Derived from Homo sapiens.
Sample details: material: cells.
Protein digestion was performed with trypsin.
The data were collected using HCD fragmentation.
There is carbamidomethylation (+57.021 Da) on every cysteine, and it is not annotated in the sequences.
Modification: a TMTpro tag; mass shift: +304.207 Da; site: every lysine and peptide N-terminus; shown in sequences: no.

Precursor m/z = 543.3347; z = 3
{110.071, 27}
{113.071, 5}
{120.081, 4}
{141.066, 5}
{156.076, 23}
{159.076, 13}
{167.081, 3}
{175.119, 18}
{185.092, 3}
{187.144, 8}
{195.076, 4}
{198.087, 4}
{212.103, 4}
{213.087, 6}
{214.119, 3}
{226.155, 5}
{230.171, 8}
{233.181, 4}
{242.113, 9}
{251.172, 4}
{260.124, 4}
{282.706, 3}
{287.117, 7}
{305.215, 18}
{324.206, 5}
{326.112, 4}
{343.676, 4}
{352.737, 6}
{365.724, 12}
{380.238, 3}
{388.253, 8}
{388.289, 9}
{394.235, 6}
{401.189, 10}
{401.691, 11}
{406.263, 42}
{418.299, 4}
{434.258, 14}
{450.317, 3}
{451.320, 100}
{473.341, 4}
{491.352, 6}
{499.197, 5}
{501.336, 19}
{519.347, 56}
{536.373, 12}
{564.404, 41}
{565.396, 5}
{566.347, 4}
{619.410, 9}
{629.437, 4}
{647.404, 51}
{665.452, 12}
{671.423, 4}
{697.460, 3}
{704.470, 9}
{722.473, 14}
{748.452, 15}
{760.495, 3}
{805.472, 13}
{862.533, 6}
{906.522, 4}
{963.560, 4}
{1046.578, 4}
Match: TLQTGTGTLK (0.99)
Chemical formula: C59[13C]14H128N14[15N]4O22; Calculated mass: 1626.9802 Da; Precursor mass error: +1.3 ppm; Share of listed intensity explained: 62%; Backbone bonds with an ion: 9 of 9; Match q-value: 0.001; Precursor neutral mass: 1626.982 Da; Peptide ends: one end was not made by the enzyme
Annotated peaks: int TG-H2O = 141.066 | int TG = 159.076 | int TGT-H2O = 242.113 | int TGT = 260.124 | y2²⁺ = 282.706 | tag ion = 305.215 | y4-H2O²⁺ = 352.737 | b1 = 406.263 | y1 = 451.320 | a2 = 491.352 | b2-H2O = 501.336 | b2 = 519.347 | y2 = 564.404 | a3 = 619.410 | b3 = 647.404 | y3 = 665.452 | y4-H2O = 704.470 | y4 = 722.473 | b4 = 748.452 | b5 = 805.472 | y6-H2O = 862.533 | b6 = 906.522 | b8-H2O = 1046.578